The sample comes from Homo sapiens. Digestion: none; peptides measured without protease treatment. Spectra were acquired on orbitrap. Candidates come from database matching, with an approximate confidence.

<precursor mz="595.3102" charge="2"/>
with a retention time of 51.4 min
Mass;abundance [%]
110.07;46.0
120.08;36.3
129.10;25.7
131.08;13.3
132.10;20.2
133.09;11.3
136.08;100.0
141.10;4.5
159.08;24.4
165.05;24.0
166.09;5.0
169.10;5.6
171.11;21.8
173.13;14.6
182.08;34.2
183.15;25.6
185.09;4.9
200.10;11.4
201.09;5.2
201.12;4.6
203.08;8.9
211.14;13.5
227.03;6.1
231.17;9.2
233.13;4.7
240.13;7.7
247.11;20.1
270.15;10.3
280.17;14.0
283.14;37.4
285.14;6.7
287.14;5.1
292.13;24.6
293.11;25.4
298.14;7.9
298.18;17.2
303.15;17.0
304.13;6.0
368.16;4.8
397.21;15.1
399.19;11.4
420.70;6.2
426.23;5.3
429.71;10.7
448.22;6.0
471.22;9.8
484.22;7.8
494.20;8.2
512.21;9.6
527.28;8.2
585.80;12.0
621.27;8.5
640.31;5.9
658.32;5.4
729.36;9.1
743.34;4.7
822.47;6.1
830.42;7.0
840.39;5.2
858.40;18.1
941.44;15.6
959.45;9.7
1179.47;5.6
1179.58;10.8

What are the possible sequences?
TPAEKMAETVL - high

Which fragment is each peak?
{"132.10": "y1", "171.11": "a2", "231.17": "y2", "270.15": "b3", "399.19": "b4", "420.70": "b8-H2O²⁺", "429.71": "b8²⁺", "471.22": "b9-H2O²⁺", "527.28": "b5", "640.31": "b6-H2O", "658.32": "b6", "729.36": "b7", "840.39": "b8-H2O", "858.40": "b8", "941.44": "b9-H2O", "959.45": "b9"}

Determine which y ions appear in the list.
y1 and y2.

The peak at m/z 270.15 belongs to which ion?
The peak at m/z 270.15 belongs to b3, i.e. the first 3 residues (TPA), charge 1+.